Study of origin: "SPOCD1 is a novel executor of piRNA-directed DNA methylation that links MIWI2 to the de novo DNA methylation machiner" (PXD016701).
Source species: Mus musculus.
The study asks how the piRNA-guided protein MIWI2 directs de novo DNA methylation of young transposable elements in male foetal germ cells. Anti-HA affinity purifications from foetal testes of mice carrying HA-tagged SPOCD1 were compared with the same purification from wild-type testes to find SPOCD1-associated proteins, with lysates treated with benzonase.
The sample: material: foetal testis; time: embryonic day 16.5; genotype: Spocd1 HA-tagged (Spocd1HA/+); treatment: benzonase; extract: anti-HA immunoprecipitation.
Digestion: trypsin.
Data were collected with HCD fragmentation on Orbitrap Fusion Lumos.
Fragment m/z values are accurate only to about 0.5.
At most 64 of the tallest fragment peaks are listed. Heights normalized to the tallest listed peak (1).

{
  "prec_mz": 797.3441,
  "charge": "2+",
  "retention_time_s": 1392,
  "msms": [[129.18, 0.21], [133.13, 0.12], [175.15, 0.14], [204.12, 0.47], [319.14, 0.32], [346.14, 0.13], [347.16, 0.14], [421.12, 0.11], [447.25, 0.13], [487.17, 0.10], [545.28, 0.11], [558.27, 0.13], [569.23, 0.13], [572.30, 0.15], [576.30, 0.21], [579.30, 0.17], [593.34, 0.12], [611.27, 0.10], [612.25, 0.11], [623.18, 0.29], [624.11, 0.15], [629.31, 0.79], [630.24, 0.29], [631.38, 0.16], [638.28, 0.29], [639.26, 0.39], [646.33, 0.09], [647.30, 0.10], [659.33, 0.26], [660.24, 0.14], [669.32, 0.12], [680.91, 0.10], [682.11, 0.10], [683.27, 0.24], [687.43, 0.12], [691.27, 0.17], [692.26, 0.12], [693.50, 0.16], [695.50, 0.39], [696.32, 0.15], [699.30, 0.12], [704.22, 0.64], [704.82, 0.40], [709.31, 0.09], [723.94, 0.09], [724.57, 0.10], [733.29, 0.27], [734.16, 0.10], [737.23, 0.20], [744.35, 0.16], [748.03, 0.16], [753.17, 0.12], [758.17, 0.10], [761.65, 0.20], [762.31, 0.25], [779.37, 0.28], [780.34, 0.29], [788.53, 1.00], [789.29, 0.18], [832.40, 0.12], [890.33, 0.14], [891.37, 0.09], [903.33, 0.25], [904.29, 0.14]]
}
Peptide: ADC(cam)GQGDKADEKDGK, 99%
Mods: carbamidomethylation on C3 | Formula: C61H100N20O28S | Mass error: -0.0 ppm | Matched intensity: 33% | Source protein: tRNA (guanine(6)-N(2))-methyltransferase THUMP3 (Thumpd3, P97770) | Residues: 160-174 | Neutral mass: 1592.674 Da | Order taken from the database: A1-C3, G4-D7, G14-K15
What each peak is: 204.12 -> y2, 319.14 -> y3, 347.16 -> b3, 447.25 -> y4, 558.27 -> y5-H2O, 576.30 -> y5, 691.27 -> y6, 704.22 -> b7, 744.35 -> y7-H2O, 762.31 -> y7, 788.53 -> p-H2O 2+, 832.40 -> b8, 890.33 -> y8, 891.37 -> y8 isotope, 903.33 -> b9, 904.29 -> b9 isotope